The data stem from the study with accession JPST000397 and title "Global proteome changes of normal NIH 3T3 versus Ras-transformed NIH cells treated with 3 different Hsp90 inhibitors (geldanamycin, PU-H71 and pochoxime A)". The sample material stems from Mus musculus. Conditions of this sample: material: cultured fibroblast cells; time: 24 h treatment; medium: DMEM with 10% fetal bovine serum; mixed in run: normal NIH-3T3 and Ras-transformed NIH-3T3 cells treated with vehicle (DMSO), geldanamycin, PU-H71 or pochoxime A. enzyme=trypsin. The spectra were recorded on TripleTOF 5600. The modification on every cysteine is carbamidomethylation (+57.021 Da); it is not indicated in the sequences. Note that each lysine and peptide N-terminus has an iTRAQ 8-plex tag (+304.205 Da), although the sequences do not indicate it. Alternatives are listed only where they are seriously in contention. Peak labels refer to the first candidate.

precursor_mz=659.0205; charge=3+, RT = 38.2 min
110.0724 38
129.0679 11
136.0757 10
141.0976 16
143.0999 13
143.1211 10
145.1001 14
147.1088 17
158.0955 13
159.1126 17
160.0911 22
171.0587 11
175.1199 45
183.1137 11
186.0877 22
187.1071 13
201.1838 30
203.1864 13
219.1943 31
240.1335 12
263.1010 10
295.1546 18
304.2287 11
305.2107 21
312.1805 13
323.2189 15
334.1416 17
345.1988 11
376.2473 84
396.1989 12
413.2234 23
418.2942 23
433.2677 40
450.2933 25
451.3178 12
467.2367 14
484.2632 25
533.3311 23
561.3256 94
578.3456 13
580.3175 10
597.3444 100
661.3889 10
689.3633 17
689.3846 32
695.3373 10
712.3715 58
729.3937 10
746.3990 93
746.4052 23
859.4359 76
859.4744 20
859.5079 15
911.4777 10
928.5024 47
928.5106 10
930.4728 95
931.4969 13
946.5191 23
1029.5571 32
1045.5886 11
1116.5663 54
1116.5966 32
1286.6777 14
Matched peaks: immonium H = 110.0724, int SV-CO = 159.1126, y1 = 175.1199, int GQ = 186.0877, int SV = 187.1071, int FD = 263.1010, tag ion = 305.2107, y2 = 312.1805, b1 = 376.2473, y3-NH3 = 396.1989, y3 = 413.2234, b2 = 433.2677, y4-NH3 = 467.2367, y4 = 484.2632, a3 = 533.3311, b3 = 561.3256, y5-NH3 = 580.3175, y5 = 597.3444, a4 = 661.3889, b4 = 689.3846, y6-NH3 = 695.3373, y6 = 712.3715, b5 = 746.4052, y7 = 859.4359, b7-H2O = 928.5106, y8 = 930.4728, b7 = 946.5191, b8 = 1045.5886, y10 = 1116.5663, y12 = 1286.6777
Top hit: AGQQGLSVAFDLATHR, secure
Mods: only the fixed ones | Explained intensity: 60% | Protein match: Methylmalonyl-CoA mutase, mitochondrial (Mmut, P16332) | Taxon: Mus musculus | Neutral mass: 1974.040 Da | Order taken from the database: none